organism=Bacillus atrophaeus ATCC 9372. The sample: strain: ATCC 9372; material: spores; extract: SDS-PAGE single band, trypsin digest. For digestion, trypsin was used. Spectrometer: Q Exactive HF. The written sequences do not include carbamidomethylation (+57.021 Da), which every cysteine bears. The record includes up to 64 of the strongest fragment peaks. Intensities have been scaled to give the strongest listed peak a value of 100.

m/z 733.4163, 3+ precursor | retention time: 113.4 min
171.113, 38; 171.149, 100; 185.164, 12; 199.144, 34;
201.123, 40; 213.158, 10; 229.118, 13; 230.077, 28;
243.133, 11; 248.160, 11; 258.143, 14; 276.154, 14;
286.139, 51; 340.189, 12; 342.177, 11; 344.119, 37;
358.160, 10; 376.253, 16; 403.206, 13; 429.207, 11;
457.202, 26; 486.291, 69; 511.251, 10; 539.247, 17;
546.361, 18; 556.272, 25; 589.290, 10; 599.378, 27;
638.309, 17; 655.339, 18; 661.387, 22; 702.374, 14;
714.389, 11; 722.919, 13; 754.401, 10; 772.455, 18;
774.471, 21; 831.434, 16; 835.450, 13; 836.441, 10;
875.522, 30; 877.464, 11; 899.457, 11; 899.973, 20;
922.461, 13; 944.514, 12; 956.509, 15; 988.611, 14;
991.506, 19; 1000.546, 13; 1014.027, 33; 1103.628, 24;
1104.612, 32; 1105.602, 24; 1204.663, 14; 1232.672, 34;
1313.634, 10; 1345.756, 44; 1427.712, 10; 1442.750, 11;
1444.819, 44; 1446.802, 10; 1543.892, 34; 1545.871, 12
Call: VVDNNIVVLEDLTLDAVKTK [99%]
PTMs: none; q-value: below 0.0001; Organism: Bacillus atrophaeus; Neutral mass: 2197.227 Da
Labelled peaks:
171.113 → internal AV
171.149 → a2
185.164 → internal IV-CO
199.144 → b2
201.123 → internal DL-CO
213.158 → internal IV
229.118 → internal DL
230.077 → internal DN
243.133 → internal LE
248.160 → y2
286.139 → internal DAV
342.177 → internal NNI
344.119 → internal DNN
358.160 → internal LED
376.253 → y3
457.202 → internal DNNI
486.291 → y9-NH3²⁺
546.361 → y5
638.309 → b6-NH3
655.339 → b6
661.387 → y6
722.919 → y13²⁺
754.401 → b7
772.455 → y14²⁺
774.471 → y7
836.441 → b8-NH3
875.522 → y8
988.611 → y9
1000.546 → y18²⁺
1103.628 → y10
1232.672 → y11
1345.756 → y12
1444.819 → y13
1543.892 → y14